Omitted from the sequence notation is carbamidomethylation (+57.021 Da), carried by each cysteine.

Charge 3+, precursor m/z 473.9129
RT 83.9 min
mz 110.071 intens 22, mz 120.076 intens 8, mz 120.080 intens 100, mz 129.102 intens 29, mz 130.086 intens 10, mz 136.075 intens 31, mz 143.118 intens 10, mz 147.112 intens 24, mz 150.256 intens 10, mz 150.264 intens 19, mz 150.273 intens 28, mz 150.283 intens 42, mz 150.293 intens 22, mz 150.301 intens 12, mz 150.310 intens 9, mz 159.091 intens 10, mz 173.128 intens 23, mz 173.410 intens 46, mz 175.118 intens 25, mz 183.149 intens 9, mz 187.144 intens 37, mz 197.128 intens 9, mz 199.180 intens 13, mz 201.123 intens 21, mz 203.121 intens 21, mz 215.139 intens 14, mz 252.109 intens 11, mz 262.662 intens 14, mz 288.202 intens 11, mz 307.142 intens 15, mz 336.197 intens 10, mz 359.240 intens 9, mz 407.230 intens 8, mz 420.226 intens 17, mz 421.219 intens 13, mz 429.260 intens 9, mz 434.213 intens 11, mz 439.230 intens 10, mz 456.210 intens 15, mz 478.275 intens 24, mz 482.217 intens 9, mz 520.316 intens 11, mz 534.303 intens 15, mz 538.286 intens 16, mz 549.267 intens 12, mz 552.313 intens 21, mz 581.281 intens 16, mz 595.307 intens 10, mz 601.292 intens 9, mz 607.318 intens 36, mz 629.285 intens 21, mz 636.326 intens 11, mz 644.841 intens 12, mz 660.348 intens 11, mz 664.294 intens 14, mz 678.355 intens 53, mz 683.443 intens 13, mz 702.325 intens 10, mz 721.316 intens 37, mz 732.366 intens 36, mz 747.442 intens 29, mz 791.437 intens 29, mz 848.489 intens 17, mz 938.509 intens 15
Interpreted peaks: y(1) +R at 175.118 | y(3) +FK[Formyl] at 478.275 | y(4) +E at 607.318 | y(5) +A at 678.355 | y(6) +I at 791.437 | y(7) +F at 938.509 | y(8)²⁺ +H at 538.286 | y(9)²⁺ +N at 595.307 | y(10)²⁺ +V at 644.841 | b(4) at 482.217 | b(5) +F at 629.285 | y(5)-H2O at 660.348 | y(10)-NH3²⁺ at 636.326 | a(2) at 203.121 | a(5) at 601.292 | immonium H at 110.071 | immonium F at 120.080
Candidate: MVNHFIAEFK[Formyl]R - 90%
Modified residues: formylation on K10 | Formula: C65H98N18O16S | Calculated monoisotopic mass: 1418.7129 Da | Error: +2.8 ppm | Explained intensity: 34% | Source protein: Heat shock cognate 71 kDa protein (HSPA8, P11142) | Protein positions: 237-247 | Observed mass: 1418.717 Da | Order taken from the database: F9-K10

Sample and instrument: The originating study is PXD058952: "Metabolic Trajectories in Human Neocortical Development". Species of origin: Homo sapiens. Digest: trypsin. The fragmentation method was HCD, and the measurements were made on Orbitrap Fusion.